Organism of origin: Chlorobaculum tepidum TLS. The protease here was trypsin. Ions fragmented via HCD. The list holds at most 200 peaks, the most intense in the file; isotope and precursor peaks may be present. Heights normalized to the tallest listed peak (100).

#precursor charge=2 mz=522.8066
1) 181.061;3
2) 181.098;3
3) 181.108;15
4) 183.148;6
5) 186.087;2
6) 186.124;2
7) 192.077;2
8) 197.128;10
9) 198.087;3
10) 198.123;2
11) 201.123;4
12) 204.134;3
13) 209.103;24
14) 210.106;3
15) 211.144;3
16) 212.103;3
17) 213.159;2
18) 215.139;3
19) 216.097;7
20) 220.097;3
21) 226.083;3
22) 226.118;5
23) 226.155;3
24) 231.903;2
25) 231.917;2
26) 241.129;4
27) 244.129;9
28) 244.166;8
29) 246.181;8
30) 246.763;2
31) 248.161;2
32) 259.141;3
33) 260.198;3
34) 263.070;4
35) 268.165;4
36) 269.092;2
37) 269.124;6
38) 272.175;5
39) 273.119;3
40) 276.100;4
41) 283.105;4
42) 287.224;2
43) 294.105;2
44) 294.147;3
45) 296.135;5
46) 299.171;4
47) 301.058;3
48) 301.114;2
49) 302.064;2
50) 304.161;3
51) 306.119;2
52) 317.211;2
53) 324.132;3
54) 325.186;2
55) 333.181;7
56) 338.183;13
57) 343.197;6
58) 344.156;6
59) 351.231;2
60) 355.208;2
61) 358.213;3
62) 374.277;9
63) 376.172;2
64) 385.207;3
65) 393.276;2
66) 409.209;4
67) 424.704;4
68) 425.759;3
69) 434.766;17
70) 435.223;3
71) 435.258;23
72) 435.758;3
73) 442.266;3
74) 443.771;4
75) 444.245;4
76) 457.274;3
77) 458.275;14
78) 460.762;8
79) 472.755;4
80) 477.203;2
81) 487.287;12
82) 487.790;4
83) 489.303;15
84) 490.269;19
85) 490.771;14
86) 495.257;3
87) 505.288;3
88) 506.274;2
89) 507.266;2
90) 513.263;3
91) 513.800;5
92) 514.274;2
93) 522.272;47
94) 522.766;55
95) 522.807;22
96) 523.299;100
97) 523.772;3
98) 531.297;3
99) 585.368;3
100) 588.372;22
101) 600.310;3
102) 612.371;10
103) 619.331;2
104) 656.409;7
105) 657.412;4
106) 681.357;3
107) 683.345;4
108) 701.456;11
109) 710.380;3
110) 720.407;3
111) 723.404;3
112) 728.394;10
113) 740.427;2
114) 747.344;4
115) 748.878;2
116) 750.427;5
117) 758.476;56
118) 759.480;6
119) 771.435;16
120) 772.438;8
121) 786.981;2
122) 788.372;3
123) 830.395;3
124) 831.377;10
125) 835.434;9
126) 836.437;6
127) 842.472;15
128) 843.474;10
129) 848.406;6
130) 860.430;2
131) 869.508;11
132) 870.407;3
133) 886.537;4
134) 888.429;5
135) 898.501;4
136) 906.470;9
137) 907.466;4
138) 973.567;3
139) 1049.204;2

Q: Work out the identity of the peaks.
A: 246.181 y2; 259.141 a3; 269.124 b3-H2O; 273.119 int(SQG); 299.171 int(QGL); 343.197 int(VDK); 344.156 b4; 351.231 y6²⁺; 374.277 y3; 385.207 int(GLVD); 434.766 y8-H2O²⁺; 435.258 y8-NH3²⁺; 435.758 y8-NH3²⁺ 13C; 442.266 int(VDKV); 443.771 y8²⁺; 487.287 y9²⁺; 487.790 y9²⁺ 13C; 489.303 y4; 513.800 prec-H2O²⁺; 522.807 prec²⁺; 588.372 y5; 701.456 y6; 758.476 y7; 759.480 y7 13C; 869.508 y8-NH3; 886.537 y8; 898.501 b9; 973.567 y9

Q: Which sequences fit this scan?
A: ASQGLVDKVK
Confidence: 99%

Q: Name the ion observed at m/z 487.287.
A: At m/z 487.287: y9²⁺, corresponding to the last 9 residues (SQGLVDKVK), charge 2+.

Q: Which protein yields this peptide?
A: Bacteriochlorophyll c synthase (bchK, Q8KB06), residues 31 to 40.

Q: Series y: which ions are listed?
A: y2, y3, y4, y5, y6, y7, y8 and y9.

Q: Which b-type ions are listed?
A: b4 and b9.